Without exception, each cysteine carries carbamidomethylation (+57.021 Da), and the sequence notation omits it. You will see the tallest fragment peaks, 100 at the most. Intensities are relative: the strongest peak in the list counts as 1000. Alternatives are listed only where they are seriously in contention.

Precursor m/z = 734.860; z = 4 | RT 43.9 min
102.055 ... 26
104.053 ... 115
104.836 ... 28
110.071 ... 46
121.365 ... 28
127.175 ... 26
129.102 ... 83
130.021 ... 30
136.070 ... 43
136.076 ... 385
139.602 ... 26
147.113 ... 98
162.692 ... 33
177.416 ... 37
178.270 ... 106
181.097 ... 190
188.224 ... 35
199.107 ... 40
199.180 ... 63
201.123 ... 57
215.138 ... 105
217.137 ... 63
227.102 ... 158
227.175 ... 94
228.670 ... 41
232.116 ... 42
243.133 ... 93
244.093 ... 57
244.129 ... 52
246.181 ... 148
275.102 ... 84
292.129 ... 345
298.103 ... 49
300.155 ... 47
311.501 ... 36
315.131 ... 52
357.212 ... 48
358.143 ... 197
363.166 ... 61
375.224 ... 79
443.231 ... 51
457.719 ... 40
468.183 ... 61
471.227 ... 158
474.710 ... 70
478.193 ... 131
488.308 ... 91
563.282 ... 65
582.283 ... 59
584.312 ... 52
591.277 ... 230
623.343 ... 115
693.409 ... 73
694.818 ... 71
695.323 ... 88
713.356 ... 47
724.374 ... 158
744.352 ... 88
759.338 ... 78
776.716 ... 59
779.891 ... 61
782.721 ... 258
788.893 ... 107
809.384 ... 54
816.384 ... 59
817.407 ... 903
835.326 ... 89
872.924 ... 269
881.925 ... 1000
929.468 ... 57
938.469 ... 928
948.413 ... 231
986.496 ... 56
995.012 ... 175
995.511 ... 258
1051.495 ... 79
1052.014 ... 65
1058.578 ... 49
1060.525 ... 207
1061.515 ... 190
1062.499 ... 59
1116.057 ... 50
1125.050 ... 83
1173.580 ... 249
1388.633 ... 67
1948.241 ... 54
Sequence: YQADIPEMLLEGESDEREQSKLEVK (99%)
PTMs: none
Bond coverage: 17 of 24
Protein's organism: Homo sapiens
Neutral mass: 2935.411 Da
Order not shown by the fragments: Y1-Q2, S14-D15, E16-K21
Fragment annotation:
102.06	immonium E
104.05	immonium M
129.10	y1-H2O
136.08	immonium Y
147.11	y1
199.11	internal-PE-CO
199.18	internal-LL-CO
215.14	internal-LE-CO
227.10	internal-PE
227.18	internal-LL
243.13	internal-LE
246.18	y2
275.10	b2-NH3
292.13	b2
300.16	internal-ADI
315.13	internal-QAD
357.21	y3-H2O
358.14	internal-PEM
363.17	b3
375.22	y3
471.23	internal-IPEM
478.19	b4
488.31	y4
563.28	a5
584.31	internal-PEMLL
591.28	b5
623.34	y10++
713.36	internal-PEMLLE
724.37	y12++
779.89	y13-H2O++
782.72	y20+++
788.89	y13++
817.41	y14++
872.92	y15-H2O++
881.93	y15++
929.47	y16-H2O++
938.47	y16++
948.41	b8
986.50	y17-NH3++
995.01	y17++
995.51	y17++ 13C
1052.01	y18-NH3++
1060.53	y18++
1125.05	y19++
1173.58	y20++

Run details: Sample organism: Homo sapiens. Experimental condition: run type: fraction series; material: purified dynactin complex from brain; treatment: BS3 crosslinking; dose: 1.5 mM BS3; time: 2 hours crosslinking at 4 °C; extract: peptide size exclusion crosslink enrichment; fraction: SEC fraction 9. Proteolysis was carried out with trypsin. Acquired on Orbitrap Fusion Lumos.